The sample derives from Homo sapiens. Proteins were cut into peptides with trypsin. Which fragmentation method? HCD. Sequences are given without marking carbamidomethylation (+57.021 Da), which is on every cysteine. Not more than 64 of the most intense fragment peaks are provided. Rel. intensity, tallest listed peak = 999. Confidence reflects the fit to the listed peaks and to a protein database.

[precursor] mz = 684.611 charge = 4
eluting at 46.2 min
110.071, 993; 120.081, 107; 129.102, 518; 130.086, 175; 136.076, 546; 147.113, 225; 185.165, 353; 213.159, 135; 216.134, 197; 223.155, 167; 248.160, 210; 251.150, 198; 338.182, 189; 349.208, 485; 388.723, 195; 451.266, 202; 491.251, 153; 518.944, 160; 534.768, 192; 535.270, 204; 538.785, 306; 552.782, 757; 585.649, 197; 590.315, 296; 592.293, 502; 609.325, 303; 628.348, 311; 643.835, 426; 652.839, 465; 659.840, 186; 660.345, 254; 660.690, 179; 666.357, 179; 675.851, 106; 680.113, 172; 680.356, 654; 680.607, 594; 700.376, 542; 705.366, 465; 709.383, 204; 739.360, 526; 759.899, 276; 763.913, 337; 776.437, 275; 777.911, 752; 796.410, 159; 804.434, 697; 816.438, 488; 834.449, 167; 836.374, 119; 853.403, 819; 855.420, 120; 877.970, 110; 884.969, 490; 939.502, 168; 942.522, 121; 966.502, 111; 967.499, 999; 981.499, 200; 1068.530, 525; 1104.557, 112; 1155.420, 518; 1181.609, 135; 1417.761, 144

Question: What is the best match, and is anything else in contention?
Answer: ISRFSNVYHLSIHISKNFGADTTK
Probability correct: 99%
Alternatives: none in contention

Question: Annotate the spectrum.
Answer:
H immonium: 110.071
F immonium: 120.081
y1-H2O: 129.102
y1-NH3: 130.086
Y immonium: 136.076
y1: 147.113
internal SK: 216.134
internal HL-CO: 223.155
y2: 248.160
internal HL: 251.150
internal HLS: 338.182
y3: 349.208
internal HLSI: 451.266
y9 2+: 491.251
b13 3+: 518.944
y10 2+: 534.768
y5: 535.270
b9 2+: 552.782
b15 3+: 585.649
y16 3+: 590.315
y6: 592.293
b10 2+: 609.325
b16 3+: 628.348
b11-H2O 2+: 643.835
b11 2+: 652.839
y12 2+: 659.840
y12 2+ isotope: 660.345
b17 3+: 666.357
prec-H2O 4+: 680.113
prec-NH3 4+: 680.356
prec-NH3 4+ isotope: 680.607
b12-H2O 2+: 700.376
b6: 705.366
b12 2+: 709.383
y7: 739.360
y14 2+: 759.899
a7: 776.437
b13 2+: 777.911
b21 3+: 796.410
b7: 804.434
y15 2+: 816.438
b14 2+: 834.449
y8-NH3: 836.374
y8: 853.403
b15 2+: 877.970
y16 2+: 884.969
a8: 939.502
y17 2+: 966.502
b8: 967.499
y9: 981.499
y10: 1068.530
b9: 1104.557
y11: 1181.609
b12: 1417.761

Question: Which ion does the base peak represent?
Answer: m/z 967.499 corresponds to b8, i.e. the first 8 residues (ISRFSNVY), charge 1+.

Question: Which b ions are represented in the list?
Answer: b6, b7, b8, b9, b10, b11, b12, b13, b14, b15, b16, b17 and b21.

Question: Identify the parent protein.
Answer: PITH domain-containing protein 1 (PITHD1, Q9GZP4), residues 143 to 166.